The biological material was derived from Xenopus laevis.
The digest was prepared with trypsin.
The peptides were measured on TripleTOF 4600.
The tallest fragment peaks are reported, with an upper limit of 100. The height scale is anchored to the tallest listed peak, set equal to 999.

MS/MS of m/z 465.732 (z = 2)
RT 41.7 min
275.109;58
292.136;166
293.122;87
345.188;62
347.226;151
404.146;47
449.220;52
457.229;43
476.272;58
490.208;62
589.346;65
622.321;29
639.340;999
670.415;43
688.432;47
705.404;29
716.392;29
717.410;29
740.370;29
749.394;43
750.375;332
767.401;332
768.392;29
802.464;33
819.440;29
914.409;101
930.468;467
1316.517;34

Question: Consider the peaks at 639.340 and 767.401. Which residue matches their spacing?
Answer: The residue mass of glutamine (Q) is 128.059, which matches the gap of 128.061.

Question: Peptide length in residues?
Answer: It has 7 residues.

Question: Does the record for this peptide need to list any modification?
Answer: No modifications to list.

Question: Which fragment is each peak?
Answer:
- 347.226: y3
- 476.272: y4
- 639.340: y5
- 767.401: y6
- 749.394: y6-H2O
- 750.375: y6-NH3

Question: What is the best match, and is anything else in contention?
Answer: YQYESLK, probability 99%